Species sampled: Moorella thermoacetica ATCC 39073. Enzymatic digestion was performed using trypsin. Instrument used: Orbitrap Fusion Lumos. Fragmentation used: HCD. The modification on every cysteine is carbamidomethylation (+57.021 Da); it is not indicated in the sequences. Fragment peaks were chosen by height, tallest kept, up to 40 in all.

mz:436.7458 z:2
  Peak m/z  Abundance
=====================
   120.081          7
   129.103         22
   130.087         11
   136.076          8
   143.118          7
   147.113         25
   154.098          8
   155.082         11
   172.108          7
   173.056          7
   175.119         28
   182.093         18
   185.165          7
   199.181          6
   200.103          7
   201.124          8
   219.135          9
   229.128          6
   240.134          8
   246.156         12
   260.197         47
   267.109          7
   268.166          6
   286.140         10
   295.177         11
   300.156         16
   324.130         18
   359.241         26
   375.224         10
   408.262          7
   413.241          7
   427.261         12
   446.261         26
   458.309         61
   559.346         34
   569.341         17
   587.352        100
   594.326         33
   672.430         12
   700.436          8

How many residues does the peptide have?
Its length is 8 residues.

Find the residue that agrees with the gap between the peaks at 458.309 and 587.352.
It works out to 129.043, which fits glutamate (E) (residue mass 129.043).

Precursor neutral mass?
871.477 Da, obtained as 2 × (m/z − 1.00728).

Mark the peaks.
175.119 (y1), 246.156 (y2), 359.241 (y3), 458.309 (y4), 587.352 (y5), 700.436 (y6), 173.056 (b2), 286.140 (b3), 229.128 (y2-NH3), 569.341 (y5-H2O), 300.156 (int GLE), 413.241 (int EVIA)

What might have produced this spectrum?
#1 DGLEVIAR, very strong, 99%
Likely interfering peptide: QAILADLK, charge 2, m/z 436.27; its peaks: 147.113 (y1), 200.103 (b2), 260.197 (y2), 375.224 (y3), 446.261 (y4), 559.346 (y5), 672.430 (y6)